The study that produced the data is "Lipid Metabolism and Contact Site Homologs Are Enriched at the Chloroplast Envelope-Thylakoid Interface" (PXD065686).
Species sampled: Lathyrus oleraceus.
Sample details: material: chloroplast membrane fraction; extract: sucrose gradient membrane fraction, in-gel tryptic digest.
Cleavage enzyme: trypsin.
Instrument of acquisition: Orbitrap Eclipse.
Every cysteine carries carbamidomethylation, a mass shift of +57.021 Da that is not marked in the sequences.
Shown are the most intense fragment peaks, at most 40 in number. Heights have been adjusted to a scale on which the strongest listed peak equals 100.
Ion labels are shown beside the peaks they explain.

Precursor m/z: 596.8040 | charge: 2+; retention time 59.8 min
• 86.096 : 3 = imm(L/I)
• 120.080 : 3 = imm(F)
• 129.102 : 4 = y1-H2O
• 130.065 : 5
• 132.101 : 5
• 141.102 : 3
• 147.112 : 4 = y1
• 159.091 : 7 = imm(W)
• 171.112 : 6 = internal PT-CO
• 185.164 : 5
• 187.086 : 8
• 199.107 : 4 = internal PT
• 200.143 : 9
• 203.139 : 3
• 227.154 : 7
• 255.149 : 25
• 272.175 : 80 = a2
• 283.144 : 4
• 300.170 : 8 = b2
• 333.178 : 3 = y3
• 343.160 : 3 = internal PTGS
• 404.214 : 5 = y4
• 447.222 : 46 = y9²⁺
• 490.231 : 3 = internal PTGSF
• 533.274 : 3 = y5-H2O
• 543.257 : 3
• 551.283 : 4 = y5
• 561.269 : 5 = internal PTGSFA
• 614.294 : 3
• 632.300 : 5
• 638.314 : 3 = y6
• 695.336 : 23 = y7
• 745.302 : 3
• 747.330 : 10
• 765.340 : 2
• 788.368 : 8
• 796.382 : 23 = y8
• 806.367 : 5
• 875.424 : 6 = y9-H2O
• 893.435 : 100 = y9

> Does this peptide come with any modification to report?
No reportable modification.

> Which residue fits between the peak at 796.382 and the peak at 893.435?
Subtraction gives 97.053, which matches the residue mass of proline (P) (97.053).

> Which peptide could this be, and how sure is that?
WIPTGSFAADK - 99%

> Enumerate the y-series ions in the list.
y1, y3, y4, y5, y6, y7, y8 and y9.

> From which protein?
Protein abci12 (KIW84_014985, A0A9D5H001, Pisum sativum), residues 97 to 107.